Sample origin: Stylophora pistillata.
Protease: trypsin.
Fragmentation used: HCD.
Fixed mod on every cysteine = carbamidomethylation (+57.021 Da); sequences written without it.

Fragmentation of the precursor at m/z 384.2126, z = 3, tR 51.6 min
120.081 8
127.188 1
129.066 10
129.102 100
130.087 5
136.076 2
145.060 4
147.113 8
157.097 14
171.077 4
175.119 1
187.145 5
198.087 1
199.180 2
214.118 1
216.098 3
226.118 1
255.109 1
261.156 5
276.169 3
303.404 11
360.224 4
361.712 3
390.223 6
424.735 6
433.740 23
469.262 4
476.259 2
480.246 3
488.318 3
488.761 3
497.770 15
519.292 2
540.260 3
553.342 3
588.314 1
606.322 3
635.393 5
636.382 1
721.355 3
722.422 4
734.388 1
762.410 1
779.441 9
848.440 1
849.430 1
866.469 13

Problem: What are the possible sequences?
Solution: GVGASGSFKVNK (prob. 0.99)

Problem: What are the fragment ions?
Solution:
- 120.081: imm. F
- 129.066: int. GA
- 129.102: a2
- 130.087: y1-NH3
- 145.060: int. SG
- 147.113: y1
- 157.097: b2
- 198.087: int. GAS-H2O
- 214.118: b3
- 216.098: int. GAS
- 261.156: y2
- 276.169: int. FK
- 360.224: y3
- 361.712: y6++
- 390.223: y7++
- 424.735: y8-H2O++
- 433.740: y8++
- 469.262: y9++
- 488.318: y4
- 488.761: y10-H2O++
- 497.770: y10++
- 635.393: y5
- 722.422: y6
- 762.410: y7-NH3
- 779.441: y7
- 866.469: y8

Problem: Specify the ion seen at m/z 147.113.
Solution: m/z 147.113 = y1; the last residue (K), charge 1+.

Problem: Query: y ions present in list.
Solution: y1, y2, y3, y4, y5, y6, y7, y8, y9 and y10.

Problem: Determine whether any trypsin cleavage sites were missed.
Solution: missed=1; after K9.

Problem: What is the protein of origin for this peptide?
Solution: Histone H5 (2, A0A2B4SQ72), residues 113 to 124.